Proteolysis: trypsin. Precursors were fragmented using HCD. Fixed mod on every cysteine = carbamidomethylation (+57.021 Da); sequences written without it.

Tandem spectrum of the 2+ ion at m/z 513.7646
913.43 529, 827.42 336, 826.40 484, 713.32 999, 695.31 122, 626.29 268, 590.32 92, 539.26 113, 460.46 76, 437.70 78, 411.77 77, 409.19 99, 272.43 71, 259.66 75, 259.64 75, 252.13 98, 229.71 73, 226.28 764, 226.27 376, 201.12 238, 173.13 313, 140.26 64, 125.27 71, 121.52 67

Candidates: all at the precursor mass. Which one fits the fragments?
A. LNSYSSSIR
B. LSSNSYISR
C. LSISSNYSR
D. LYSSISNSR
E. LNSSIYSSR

(C)
The counts of b and y ions that match are 1 for A, 3 for B, 6 for C, 1 for D and 1 for E.

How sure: confident, 99%
Explained peaks:
- y4, 539.26
- y5, 626.29
- y6, 713.32
- y7, 826.40
- y8, 913.43
- b2, 201.12
- y6-H2O, 695.31
- a2, 173.13